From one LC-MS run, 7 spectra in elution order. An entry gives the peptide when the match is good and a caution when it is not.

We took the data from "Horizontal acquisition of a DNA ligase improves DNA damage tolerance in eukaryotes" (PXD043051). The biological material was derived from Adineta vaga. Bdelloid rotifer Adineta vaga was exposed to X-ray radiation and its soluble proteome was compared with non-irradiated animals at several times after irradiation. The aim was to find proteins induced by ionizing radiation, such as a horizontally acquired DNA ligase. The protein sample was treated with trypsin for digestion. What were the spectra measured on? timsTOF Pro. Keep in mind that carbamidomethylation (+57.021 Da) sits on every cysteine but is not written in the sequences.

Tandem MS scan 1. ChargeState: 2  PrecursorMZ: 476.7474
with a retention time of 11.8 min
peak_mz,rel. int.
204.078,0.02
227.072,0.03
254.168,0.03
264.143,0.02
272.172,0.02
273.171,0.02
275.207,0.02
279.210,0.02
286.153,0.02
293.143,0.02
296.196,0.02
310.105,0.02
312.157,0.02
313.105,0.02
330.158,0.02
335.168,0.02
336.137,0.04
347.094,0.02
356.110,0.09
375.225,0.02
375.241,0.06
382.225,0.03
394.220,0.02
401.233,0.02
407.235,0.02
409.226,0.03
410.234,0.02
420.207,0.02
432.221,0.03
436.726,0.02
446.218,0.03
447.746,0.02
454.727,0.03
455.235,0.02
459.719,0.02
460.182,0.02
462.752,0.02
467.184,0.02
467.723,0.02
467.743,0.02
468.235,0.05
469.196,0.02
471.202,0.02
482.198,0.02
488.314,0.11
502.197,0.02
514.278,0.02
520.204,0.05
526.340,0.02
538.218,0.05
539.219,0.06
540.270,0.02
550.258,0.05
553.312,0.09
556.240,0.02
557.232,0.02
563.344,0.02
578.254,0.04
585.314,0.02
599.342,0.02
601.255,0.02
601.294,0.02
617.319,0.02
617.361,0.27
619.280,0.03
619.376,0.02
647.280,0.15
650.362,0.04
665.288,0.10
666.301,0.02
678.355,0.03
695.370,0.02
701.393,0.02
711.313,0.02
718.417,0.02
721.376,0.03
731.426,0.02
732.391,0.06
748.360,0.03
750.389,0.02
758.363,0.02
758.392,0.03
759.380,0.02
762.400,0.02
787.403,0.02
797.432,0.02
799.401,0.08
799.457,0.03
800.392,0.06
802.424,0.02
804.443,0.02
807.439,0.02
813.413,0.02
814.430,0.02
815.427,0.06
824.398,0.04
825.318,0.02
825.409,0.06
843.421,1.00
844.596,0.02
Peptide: HD(-18.01)TEISIR, probability 70%; alternatively HDT(-18.01)EISIR, probability 15%
Marked peaks for the leading candidate: 336.137 [b3]; 375.241 [y3]; 467.743 [prec-H2O²⁺]; 468.235 [prec-NH3²⁺]; 488.314 [y4]; 550.258 [a5]; 578.254 [b5]; 599.342 [y5-H2O]; 617.361 [y5]; 647.280 [b6-H2O]; 665.288 [b6]; 701.393 [y6-NH3]; 718.417 [y6]; 815.427 [y7]

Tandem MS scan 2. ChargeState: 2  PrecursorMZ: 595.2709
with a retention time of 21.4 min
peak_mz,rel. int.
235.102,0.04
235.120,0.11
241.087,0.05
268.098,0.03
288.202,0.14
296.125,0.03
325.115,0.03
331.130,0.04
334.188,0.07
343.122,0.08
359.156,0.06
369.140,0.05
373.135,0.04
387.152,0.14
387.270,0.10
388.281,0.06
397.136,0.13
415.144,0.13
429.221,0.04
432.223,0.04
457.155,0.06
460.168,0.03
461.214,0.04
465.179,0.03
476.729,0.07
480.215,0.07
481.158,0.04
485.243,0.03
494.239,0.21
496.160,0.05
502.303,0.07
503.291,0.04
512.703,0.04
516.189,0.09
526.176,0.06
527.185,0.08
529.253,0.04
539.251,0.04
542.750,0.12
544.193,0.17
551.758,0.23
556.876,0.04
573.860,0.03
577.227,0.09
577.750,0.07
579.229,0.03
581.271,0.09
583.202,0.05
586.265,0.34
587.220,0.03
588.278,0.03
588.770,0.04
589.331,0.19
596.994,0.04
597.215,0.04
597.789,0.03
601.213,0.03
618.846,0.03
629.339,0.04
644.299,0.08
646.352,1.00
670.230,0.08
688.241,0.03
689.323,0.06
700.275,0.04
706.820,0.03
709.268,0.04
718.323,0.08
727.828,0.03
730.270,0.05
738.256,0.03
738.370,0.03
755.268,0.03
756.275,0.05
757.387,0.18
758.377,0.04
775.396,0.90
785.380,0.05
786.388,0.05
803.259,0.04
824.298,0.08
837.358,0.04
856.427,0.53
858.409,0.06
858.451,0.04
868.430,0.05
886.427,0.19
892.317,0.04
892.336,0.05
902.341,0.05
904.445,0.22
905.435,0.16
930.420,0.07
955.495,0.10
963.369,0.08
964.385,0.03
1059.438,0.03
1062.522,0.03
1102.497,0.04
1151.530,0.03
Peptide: SDT(-18.01)EEGSDVLR, probability 65%; alternatively SDTE(-18.01)EGSDVLR, probability 10%; alternatively SD(-18.01)TEEGSDVLR, probability 5%
Marked peaks for the leading candidate: 288.202 [y2]; 359.156 [internal GSDV]; 387.152 [a4]; 387.270 [y3]; 397.136 [b4-H2O]; 415.144 [b4]; 457.155 [internal DT(-18.01)EE]; 485.243 [y9-H2O²⁺]; 494.239 [y9²⁺]; 502.303 [y4]; 526.176 [b5-H2O]; 542.750 [y10-H2O²⁺]; 544.193 [b5]; 551.758 [y10²⁺]; 583.202 [b6-H2O]; 586.265 [prec-H2O²⁺]; 589.331 [y5]; 601.213 [b6]; 646.352 [y6]; 670.230 [b7-H2O]; 688.241 [b7]; 757.387 [y7-H2O]; 758.377 [y7-NH3]; 775.396 [y7]; 803.259 [b8]; 886.427 [y8-H2O]; 902.341 [b9]; 904.445 [y8]; 1102.497 [y10]

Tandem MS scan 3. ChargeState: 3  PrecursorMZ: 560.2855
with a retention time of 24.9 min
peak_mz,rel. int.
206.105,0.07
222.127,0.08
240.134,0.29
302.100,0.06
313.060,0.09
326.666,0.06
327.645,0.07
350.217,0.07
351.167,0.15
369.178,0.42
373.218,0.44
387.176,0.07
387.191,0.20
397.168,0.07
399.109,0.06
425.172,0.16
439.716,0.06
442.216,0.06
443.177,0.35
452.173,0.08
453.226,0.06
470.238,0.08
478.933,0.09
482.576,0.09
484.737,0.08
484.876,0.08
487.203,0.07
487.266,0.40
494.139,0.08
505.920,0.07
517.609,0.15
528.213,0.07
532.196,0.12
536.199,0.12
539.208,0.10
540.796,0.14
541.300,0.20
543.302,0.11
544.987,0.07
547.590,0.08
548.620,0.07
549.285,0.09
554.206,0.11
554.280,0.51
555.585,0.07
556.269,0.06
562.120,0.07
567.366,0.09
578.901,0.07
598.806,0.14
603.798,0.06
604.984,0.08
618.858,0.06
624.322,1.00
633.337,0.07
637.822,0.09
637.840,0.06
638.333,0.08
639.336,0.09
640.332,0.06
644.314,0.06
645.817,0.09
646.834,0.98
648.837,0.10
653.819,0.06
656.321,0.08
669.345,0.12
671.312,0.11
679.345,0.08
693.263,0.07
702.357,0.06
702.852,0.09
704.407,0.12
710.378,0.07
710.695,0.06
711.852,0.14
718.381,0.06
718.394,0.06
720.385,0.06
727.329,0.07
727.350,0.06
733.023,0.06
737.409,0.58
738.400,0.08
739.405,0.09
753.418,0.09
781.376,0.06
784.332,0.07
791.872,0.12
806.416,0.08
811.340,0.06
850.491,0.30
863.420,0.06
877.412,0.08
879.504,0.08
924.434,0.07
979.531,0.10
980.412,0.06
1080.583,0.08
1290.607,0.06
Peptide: EKEPDSE(+14.02)ILHNPTR, probability 80%
Marked peaks: 240.134 [b2-H2O]; 369.178 [b3-H2O]; 373.218 [y3]; 387.191 [b3]; 443.177 [internal PDSE(+14.02)]; 470.238 [y4-NH3]; 487.266 [y4]; 540.796 [y9²⁺]; 554.280 [prec-H2O³⁺]; 624.322 [y5]; 637.822 [y11-H2O²⁺]; 646.834 [y11²⁺]; 653.819 [b11²⁺]; 669.345 [internal PDSE(+14.02)IL]; 702.852 [y12-NH3²⁺]; 720.385 [y6-NH3]; 737.409 [y6]; 811.340 [b7-H2O]; 850.491 [y7]; 924.434 [b8-H2O]; 1080.583 [y9]

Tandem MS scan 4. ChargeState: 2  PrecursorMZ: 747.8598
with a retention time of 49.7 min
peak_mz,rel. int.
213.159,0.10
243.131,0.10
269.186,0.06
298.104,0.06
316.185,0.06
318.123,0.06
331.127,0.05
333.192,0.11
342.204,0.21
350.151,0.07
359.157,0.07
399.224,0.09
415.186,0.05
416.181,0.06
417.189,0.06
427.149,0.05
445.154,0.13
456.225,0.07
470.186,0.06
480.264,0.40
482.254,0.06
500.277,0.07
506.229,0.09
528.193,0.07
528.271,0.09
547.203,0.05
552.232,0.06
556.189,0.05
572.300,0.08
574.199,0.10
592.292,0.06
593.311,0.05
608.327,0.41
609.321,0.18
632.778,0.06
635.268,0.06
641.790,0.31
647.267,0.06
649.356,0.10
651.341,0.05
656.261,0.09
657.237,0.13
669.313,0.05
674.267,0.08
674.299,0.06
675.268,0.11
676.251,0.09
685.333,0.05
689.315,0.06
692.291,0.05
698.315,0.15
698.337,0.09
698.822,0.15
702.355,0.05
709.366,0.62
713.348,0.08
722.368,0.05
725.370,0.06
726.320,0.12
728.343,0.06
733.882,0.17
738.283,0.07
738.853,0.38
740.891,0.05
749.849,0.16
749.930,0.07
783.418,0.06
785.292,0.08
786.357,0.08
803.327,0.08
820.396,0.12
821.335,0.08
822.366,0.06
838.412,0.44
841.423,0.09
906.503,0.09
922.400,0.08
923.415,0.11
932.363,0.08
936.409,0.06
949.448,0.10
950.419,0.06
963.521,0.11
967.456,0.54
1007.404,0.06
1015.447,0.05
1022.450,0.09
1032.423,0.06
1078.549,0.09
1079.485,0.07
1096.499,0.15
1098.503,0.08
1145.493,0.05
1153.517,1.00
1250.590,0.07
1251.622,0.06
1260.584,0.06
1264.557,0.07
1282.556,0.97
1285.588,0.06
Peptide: unknown

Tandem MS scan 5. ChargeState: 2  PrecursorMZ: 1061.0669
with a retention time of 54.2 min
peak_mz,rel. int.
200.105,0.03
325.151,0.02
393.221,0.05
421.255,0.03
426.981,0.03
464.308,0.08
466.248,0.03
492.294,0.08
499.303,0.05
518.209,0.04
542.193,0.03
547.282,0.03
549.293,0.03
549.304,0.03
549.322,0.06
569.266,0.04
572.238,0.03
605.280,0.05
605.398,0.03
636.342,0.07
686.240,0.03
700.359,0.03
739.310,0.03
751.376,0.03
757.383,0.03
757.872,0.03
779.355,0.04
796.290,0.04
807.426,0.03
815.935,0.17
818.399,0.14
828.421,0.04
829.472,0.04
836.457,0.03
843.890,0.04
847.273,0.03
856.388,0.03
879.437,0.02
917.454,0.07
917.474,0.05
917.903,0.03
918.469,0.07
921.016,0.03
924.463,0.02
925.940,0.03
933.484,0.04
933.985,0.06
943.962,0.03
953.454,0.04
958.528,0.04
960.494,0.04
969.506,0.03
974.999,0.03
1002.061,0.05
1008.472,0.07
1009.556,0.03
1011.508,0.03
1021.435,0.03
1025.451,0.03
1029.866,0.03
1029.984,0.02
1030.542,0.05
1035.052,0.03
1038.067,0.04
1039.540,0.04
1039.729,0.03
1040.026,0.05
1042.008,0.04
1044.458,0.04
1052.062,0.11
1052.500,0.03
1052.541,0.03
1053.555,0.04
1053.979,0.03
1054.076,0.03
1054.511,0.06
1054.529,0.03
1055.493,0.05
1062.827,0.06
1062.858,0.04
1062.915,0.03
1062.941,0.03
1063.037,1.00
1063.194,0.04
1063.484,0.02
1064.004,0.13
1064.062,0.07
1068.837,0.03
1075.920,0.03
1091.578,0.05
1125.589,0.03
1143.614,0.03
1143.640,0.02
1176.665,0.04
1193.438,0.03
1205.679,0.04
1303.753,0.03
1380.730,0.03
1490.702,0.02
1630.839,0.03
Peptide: ALAHVGSN(+0.98)QVLIVGGVGCNVR, probability 90%; alternatively ALAHVGSNQ(+0.98)VLIVGGVGCNVR, probability 5%
Residues whose order the peaks leave open: A1-A3, G14-V16, G17-N19, V20-R21
Marked peaks for the leading candidate: 393.221 [b4]; 492.294 [b5]; 549.322 [b6]; 605.280 [y5]; 636.342 [b7]; 751.376 [b8]; 818.399 [y8]; 879.437 [b9]; 917.454 [y9]; 924.463 [b19²⁺]; 933.484 [y18²⁺]; 933.985 [y18²⁺ M+1]; 960.494 [b10-H2O]; 1030.542 [y10]; 1052.062 [prec-H2O²⁺]; 1052.541 [prec-NH3²⁺]; 1091.578 [b11]; 1143.640 [y11]; 1303.753 [b13]

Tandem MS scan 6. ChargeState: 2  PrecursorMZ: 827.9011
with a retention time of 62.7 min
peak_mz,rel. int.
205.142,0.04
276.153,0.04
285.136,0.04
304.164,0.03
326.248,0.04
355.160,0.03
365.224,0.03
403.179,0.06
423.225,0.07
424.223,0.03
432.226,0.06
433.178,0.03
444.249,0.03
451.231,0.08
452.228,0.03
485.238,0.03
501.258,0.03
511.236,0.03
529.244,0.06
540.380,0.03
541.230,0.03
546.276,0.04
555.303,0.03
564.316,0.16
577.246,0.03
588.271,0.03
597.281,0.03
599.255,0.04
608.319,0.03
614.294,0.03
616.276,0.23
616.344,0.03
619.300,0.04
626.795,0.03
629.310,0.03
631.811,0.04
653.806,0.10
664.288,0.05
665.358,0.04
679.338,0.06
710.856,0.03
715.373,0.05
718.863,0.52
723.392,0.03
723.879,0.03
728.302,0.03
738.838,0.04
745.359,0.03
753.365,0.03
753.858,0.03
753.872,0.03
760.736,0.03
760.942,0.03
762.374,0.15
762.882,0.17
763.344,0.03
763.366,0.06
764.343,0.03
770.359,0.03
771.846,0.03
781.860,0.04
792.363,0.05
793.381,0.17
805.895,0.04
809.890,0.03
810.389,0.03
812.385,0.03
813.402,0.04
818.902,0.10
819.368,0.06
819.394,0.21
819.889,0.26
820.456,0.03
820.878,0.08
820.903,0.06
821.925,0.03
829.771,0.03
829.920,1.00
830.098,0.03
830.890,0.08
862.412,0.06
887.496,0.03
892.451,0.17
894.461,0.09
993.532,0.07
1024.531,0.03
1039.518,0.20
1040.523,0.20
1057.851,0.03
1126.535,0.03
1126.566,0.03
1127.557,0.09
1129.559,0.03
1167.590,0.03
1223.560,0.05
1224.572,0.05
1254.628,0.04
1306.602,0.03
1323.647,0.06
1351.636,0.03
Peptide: MSIMNSVVNDIFER, probability 75%
Marked peaks: 304.164 [y2]; 451.231 [y3]; 564.316 [y4]; 577.246 [b5]; 653.806 [y11-NH3²⁺]; 664.288 [b6]; 679.338 [y5]; 718.863 [y12²⁺]; 753.365 [y13-H2O²⁺]; 753.872 [y13-NH3²⁺]; 762.374 [y13²⁺]; 762.882 [y13²⁺ M+1]; 763.344 [b7]; 793.381 [y6]; 818.902 [prec-H2O²⁺]; 819.394 [prec-NH3²⁺]; 819.889 [prec-NH3²⁺ M+1]; 862.412 [b8]; 892.451 [y7]; 1306.602 [y11-NH3]; 1323.647 [y11]; 1351.636 [b12]

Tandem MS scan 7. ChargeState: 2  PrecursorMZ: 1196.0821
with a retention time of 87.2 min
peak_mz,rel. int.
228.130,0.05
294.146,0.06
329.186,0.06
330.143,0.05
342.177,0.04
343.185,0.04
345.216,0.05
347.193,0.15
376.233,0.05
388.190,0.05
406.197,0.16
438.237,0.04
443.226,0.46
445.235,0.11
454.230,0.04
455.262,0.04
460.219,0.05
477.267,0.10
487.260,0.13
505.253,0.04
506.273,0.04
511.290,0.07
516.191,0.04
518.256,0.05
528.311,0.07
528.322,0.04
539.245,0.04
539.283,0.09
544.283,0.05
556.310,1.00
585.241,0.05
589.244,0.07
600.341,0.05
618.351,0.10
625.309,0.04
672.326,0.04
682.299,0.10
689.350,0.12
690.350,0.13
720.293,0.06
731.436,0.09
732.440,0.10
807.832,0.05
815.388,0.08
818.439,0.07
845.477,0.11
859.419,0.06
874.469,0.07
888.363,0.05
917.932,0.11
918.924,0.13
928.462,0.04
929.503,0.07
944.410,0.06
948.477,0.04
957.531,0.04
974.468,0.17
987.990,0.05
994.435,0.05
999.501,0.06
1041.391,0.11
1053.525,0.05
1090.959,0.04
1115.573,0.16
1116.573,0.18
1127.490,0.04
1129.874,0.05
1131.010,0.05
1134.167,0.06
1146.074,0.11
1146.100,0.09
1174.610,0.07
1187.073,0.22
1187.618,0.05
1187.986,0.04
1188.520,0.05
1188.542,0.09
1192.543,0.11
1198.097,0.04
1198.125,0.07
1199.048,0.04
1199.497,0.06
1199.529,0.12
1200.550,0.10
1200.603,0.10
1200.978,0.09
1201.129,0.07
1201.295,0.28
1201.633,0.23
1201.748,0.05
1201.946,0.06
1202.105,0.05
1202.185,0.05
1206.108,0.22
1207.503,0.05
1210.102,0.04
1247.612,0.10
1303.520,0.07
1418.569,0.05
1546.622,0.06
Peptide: NTLNIPCLSMMGANIANEVAEK as its M+1 isotope, probability 85%
Residues whose order the peaks leave open: N1-L3, P6-M11, G12-A16, N17-V19, A20-K22
Marked peaks: 329.186 [b3]; 347.193 [y3]; 443.226 [b4]; 539.283 [b5-NH3]; 556.310 [b5]; 672.326 [y6-NH3]; 689.350 [y6]; 690.350 [y6 M+1]; 720.293 [internal PCLSMM]; 917.932 [y17²⁺]; 974.468 [y18²⁺]; 1115.573 [y11]; 1116.573 [y11 M+1]; 1187.073 [prec-NH3²⁺]